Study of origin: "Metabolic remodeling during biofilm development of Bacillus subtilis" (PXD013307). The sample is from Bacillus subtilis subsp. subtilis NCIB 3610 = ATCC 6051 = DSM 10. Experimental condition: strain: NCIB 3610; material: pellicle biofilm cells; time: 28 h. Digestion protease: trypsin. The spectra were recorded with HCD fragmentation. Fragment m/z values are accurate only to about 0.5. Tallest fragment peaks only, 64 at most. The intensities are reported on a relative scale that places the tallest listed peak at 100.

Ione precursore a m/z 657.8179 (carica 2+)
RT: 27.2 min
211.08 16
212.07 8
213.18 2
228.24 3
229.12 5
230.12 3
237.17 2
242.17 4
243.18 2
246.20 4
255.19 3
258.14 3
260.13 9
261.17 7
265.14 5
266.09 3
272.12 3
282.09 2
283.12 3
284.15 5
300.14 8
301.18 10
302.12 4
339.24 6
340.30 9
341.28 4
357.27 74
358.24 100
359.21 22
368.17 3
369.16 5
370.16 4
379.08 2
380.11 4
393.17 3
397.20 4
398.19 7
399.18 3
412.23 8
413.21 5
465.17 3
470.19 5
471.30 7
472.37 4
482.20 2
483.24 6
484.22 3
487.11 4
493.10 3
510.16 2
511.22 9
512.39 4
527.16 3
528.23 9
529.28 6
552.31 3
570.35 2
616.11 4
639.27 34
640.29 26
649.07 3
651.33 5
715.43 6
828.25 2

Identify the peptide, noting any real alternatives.
1) NADWIVGM[Oxidation]HQK [90%]

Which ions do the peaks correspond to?
y3 at 412.23, y6 at 715.43, y6++ at 358.24, b3 at 301.18, b4 at 487.11, b3-H2O at 283.12, b3-NH3 at 284.15, b4-NH3 at 470.19

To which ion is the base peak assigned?
The ion at m/z 358.24 is y6++, corresponding to the last 6 residues (VGMHQK), charge 2+.

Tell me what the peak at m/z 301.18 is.
m/z 301.18 is assigned as b3, that is, the first 3 residues (NAD), charge 1+.